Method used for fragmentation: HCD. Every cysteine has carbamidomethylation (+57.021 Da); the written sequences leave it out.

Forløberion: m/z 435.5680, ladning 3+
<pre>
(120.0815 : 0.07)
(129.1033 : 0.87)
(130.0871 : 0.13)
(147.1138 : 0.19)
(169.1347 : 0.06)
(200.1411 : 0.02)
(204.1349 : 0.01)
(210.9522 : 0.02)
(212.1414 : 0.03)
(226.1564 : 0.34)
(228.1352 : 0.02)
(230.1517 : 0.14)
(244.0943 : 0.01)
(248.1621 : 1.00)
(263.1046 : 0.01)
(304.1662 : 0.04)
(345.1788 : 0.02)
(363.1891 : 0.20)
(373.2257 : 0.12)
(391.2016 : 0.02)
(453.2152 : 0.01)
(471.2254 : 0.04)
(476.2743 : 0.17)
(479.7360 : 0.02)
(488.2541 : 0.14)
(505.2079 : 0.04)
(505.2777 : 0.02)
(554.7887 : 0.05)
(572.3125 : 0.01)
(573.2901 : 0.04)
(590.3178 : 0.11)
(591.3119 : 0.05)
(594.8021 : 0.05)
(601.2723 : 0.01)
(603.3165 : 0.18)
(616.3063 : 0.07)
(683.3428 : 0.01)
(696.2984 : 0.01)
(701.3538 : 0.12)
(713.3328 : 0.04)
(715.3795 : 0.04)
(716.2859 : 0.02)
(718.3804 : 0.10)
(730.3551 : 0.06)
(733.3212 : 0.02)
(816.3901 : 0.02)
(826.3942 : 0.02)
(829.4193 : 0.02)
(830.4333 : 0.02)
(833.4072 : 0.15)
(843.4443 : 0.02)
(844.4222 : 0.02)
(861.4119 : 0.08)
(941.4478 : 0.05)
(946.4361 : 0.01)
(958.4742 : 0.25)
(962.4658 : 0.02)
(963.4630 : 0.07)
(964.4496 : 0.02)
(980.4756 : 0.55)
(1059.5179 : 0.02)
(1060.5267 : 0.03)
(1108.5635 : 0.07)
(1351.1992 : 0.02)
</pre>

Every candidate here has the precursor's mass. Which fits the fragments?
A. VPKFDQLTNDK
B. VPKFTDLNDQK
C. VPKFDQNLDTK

C
Matching b and y ions: 9 for A, 6 for B and 13 for C.

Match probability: 99%
Peak labels: 120.0815: imm F; 129.1033: y1-H2O; 130.0871: y1-NH3; 147.1138: y1; 169.1347: a2; 226.1564: internal PK; 228.1352: b4-NH3 2+; 230.1517: y2-H2O; 244.0943: internal DQ; 248.1621: y2; 263.1046: internal FD; 345.1788: y3-H2O; 363.1891: y3; 373.2257: internal PKF; 391.2016: internal KFD; 471.2254: internal DQNL; 476.2743: y4; 488.2541: internal PKFD; 505.2079: internal FDQN; 554.7887: y9 2+; 572.3125: y5-H2O; 573.2901: y5-NH3; 590.3178: y5; 594.8021: y10-NH3 2+; 603.3165: y10 2+; 701.3538: y6-NH3; 715.3795: b6; 718.3804: y6; 730.3551: internal PKFDQN; 829.4193: b7; 833.4072: y7; 962.4658: y8-H2O; 980.4756: y8; 1108.5635: y9